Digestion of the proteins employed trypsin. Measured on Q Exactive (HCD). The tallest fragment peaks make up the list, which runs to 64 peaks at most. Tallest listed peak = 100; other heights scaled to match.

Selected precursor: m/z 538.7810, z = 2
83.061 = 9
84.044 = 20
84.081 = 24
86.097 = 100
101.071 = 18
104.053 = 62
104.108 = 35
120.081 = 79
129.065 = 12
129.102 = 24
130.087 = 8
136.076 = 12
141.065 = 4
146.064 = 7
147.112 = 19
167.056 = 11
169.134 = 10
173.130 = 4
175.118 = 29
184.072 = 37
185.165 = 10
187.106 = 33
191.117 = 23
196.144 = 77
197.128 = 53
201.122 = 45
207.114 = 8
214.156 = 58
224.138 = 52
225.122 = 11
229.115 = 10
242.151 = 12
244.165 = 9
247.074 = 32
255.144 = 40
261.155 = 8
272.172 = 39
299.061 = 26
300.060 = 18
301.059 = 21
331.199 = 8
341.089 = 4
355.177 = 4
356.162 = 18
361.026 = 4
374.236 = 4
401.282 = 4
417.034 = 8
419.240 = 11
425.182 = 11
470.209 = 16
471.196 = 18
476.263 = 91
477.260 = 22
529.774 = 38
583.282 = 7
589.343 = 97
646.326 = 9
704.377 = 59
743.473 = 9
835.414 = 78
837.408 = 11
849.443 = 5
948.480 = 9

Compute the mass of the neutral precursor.
The value is 1075.547 Da, the product of (m/z − 1.00728) and 2.

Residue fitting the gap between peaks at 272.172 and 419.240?
Measured gap 147.068 versus residue mass 147.068: a match to phenylalanine (F).

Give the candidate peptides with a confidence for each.
QLMDLGFPR (confidence 0.99)

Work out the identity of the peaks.
84.044 Imm-Q-NH3, 86.097 Imm-L/I, 101.071 a1, 104.053 Imm-M, 120.081 Imm-F, 175.118 y1, 214.156 a2, 224.138 b2-H2O, 225.122 b2-NH3, 242.151 b2, 247.074 internal-MD, 255.144 y2-NH3, 272.172 y2, 355.177 b3-H2O, 356.162 b3-NH3, 419.240 y3, 470.209 b4-H2O, 471.196 b4-NH3, 476.263 y4, 529.774 precursor-H2O++, 583.282 b5-H2O, 589.343 y5, 704.377 y6, 835.414 y7

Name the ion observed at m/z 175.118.
m/z 175.118: y1, the last residue (R), charge 1+.

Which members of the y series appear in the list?
y1, y2, y3, y4, y5, y6 and y7.

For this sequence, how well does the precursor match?
Calc. m/z 538.7815, error -0.9 ppm.

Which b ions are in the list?
b2.